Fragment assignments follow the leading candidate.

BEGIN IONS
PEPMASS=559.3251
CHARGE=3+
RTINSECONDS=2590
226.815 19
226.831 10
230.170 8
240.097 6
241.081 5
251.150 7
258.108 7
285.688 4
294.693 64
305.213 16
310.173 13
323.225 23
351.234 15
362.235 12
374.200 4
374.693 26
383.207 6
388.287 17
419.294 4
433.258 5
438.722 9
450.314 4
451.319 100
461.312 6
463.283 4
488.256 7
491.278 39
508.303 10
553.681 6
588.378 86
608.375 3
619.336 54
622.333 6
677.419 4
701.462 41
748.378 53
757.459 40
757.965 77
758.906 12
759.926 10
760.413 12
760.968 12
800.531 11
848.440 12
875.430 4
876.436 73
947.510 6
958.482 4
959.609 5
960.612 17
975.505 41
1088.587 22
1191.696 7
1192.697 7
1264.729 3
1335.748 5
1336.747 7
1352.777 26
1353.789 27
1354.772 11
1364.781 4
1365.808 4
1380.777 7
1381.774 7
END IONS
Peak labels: internal-EQ-H2O = 240.10 | internal-LH = 251.15 | internal-EQ = 258.11 | y2++ = 294.69 | whole tag = 305.21 | y3++ = 351.23 | b1 = 362.24 | y1 = 451.32 | a2 = 463.28 | b2 = 491.28 | y2 = 588.38 | b3 = 619.34 | y3 = 701.46 | b4 = 748.38 | y4 = 800.53 | a5 = 848.44 | b5 = 876.44 | a6 = 947.51 | b6-NH3 = 958.48 | b6 = 975.51 | b7 = 1088.59
Suggested sequence: [TMTpro]-GEQEQVLHK[TMTpro]
Chance of being right: 99%
Lower-ranked matches: none
Modified residues: a TMTpro tag on the N-terminus and a TMTpro tag on K9
Molecular formula: C61[13C]14H124N16[15N]4O22
Monoisotopic mass: 1674.9550 Da
Mass error: -0.9 ppm
Explained intensity: 57%
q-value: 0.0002
From protein: ATP-dependent DNA helicase RecQ (recQ, Q6MP76)
Organism: Bdellovibrio bacteriovorus

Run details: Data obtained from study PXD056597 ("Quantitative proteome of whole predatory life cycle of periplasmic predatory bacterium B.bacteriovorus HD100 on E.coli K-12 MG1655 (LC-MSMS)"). The analysed material came from Bdellovibrio bacteriovorus HD100. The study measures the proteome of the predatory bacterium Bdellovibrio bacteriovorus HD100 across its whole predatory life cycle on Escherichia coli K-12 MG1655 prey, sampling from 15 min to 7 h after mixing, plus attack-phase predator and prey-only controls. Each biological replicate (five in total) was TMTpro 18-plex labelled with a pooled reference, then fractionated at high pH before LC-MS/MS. Recorded for this sample: strain: HD100 and K-12 MG1655; material: cell pellet; genotype: wild type; medium: Ca/HEPES buffer. Enzymatic digestion was performed using trypsin. The data come from Orbitrap Fusion Lumos.